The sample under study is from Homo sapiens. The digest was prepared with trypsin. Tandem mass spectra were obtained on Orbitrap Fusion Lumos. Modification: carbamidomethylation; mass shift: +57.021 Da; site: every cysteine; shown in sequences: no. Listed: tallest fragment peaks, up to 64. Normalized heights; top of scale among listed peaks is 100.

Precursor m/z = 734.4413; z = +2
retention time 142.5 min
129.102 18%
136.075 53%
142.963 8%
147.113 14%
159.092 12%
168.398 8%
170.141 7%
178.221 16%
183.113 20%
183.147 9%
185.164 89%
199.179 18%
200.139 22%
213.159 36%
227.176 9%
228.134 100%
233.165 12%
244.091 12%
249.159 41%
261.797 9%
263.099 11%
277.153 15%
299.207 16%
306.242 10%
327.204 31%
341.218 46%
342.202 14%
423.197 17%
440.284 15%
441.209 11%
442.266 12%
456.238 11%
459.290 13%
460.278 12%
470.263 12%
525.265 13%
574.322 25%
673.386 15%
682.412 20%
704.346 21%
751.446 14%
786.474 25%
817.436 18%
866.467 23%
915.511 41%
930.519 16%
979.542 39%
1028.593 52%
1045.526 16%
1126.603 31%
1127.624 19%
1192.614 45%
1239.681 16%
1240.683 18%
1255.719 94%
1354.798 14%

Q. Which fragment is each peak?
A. 147.113 = y1+; 459.290 = y4+; 574.322 = y5+; 673.386 = y6+; 786.474 = y7+; 915.511 = y8+; 1028.593 = y9+; 1255.719 = y12+; 1354.798 = y13+; 213.159 = b2+; 327.204 = b4+; 440.284 = b5+; 682.412 = b7+; 129.102 = y1-H2O+; 200.139 = y2-H2O+; 442.266 = y4-NH3+; 185.164 = a2+; 299.207 = a4+; 228.134 = GGL internal; 341.218 = GGLI internal; 342.202 = ELV internal

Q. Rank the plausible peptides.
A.
1. IVGGLIELVDQLAK: 0.99

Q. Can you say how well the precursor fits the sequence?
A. The calculated m/z comes out at 734.4427, for an error of -1.9 ppm.

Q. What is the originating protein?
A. Intraflagellar transport protein 20 homolog (IFT20, Q8IY31), residues 50 to 63.

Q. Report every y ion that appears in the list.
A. y1, y4, y5, y6, y7, y8, y9, y12 and y13.

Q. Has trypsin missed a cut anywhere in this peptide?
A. Missed cleavages: none.